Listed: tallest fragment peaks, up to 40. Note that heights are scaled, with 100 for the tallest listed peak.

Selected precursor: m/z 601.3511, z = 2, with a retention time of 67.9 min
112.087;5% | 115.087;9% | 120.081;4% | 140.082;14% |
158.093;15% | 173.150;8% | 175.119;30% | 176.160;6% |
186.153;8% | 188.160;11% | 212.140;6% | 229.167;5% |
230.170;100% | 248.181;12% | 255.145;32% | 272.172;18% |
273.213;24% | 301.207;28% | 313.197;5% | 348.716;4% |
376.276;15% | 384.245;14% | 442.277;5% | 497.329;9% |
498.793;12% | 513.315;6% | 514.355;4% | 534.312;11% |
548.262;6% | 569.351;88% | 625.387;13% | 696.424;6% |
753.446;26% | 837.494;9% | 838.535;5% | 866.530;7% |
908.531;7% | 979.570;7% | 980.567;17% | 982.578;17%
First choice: [+229.1629]-AM[+15.9949]LQAGIPR
Posterior probability: 99%
PTMs: a TMT 6/10/11-plex tag on the N-terminus and oxidation on M2 | Molecular formula: C49[13C]4H93N14[15N]O14S | Precursor error: +2.1 ppm | Share of listed intensity explained: 69% | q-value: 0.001 | Measured neutral mass: 1200.688 Da | Order taken from the database: M2-Q4, G6-I7
Labelled peaks: imm. R-NH3 = 112.087; y1-NH3 = 158.093; y1 = 175.119; tag ion = 230.170; y2-NH3 = 255.145; y2 = 272.172; a1 = 273.213; b1 = 301.207; b2-CH4SO = 384.245; y4 = 442.277; b3-CH4SO = 497.329; y5 = 513.315; parent-CH4SO(2+) = 569.351; b4-CH4SO = 625.387; b5-CH4SO = 696.424; b6-CH4SO = 753.446; y8-CH4SO = 837.494; b7-CH4SO = 866.530

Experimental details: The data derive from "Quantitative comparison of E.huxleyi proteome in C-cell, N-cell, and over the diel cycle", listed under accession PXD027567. The biological material was derived from Emiliania huxleyi. Quantitative TMT proteomics of whole-cell Emiliania huxleyi proteome over a 24 hour light/dark cycle, and comparing calcifying C-cells with non-calcifying N-cells. The design samples time points across the diel cycle. Proteins were proteolysed with trypsin. Spectra were acquired by HCD fragmentation; the instrument was Q Exactive HF.